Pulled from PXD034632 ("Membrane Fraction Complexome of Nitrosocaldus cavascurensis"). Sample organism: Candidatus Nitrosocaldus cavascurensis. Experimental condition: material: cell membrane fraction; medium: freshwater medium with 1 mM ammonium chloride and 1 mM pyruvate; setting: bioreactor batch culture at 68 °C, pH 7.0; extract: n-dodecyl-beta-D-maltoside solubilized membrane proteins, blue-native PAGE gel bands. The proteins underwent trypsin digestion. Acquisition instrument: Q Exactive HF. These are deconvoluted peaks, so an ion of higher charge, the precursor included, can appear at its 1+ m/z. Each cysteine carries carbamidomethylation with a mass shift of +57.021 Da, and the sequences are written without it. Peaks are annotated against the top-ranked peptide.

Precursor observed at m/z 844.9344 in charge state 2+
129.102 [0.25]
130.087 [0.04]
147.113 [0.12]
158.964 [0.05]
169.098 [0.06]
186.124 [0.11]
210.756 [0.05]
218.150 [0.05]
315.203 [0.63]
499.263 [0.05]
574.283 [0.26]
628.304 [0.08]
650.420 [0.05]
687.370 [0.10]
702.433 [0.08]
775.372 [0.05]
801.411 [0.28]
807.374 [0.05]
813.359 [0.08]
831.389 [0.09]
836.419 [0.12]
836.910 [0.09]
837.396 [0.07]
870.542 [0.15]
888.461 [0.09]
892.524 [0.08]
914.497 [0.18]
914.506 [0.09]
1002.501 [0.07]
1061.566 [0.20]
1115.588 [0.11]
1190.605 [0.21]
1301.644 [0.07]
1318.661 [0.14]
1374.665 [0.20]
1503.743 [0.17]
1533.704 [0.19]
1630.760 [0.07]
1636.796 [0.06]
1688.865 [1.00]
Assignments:
m/z 129.102: y1-H2O
m/z 130.087: y1-NH3
m/z 147.113: y1
m/z 169.098: b2-NH3
m/z 186.124: b2
m/z 218.150: y2
m/z 315.203: y3
m/z 499.263: b5
m/z 574.283: y6
m/z 628.304: b6
m/z 687.370: y7
m/z 775.372: b7
m/z 801.411: y8
m/z 836.419: precursor-NH3++
m/z 888.461: b8
m/z 914.497: y9
m/z 1002.501: b9
m/z 1061.566: y10
m/z 1115.588: b10
m/z 1190.605: y11
m/z 1301.644: y12-NH3
m/z 1318.661: y12
m/z 1374.665: b13
m/z 1503.743: y14
m/z 1688.865: precursor
Proposed peptides:
1. GKGQQEFINIGSDPAK (prob. 99%)
Chemical formula: C73H117N21O25
Calculated mass: 1687.8529 Da
Bonds covered: 11 of 15
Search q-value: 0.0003
Species: Candidatus Nitrosocaldus